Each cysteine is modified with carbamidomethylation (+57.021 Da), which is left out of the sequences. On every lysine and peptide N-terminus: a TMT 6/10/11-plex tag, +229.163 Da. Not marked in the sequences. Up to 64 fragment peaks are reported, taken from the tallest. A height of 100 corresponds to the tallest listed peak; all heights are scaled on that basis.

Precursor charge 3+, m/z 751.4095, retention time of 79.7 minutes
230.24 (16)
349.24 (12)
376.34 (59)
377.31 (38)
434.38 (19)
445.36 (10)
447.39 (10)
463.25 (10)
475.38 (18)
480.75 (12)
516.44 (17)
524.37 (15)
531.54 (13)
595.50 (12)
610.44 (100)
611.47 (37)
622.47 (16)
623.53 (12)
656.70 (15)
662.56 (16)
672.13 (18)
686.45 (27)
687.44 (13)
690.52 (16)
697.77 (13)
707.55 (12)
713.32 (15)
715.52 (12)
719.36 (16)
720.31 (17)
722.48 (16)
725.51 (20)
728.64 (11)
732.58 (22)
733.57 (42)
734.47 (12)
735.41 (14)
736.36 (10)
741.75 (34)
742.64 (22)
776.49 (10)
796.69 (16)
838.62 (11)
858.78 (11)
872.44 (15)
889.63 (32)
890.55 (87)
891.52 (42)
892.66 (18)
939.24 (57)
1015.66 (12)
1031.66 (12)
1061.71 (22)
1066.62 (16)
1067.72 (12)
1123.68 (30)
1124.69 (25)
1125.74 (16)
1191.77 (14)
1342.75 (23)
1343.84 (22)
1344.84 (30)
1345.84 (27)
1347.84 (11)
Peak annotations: 376.34 = y1 +K, 475.38 = y2 +V, 622.47 = y3 +F, 1061.71 = y7, 531.54 = y7^2, 776.49 = b5, 1031.66 = b8 +IAA, 516.44 = b8^2, 1191.77 = b9 +C, 939.24 = b15^2, 889.63 = b6 or b14^2
Best candidate: SIAM[Oxidation]QIAACPNVEFVK [good]
Elemental formula: C94[13C]8H168N22[15N]2O28S2
Calculated mass: 2251.2110 Da
Mass error: -1.9 ppm
Share of listed intensity explained: 19%
Bond coverage: 6 of 15
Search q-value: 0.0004
Organism: Synechococcus elongatus
Observed mass: 2251.207 Da
Order not fixed by the main ion series: S1-Q5, I6-A8, P10-E13

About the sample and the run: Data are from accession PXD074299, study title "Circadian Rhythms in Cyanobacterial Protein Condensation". Species of origin: Synechococcus elongatus PCC 7942 = FACHB-805. The sample: strain: PCC 7942; time: dusk; extract: insoluble pellet fraction. The proteins had been digested by trypsin. Acquisition: CID on Orbitrap Fusion Lumos. Fragment tolerance: 0.5 m/z.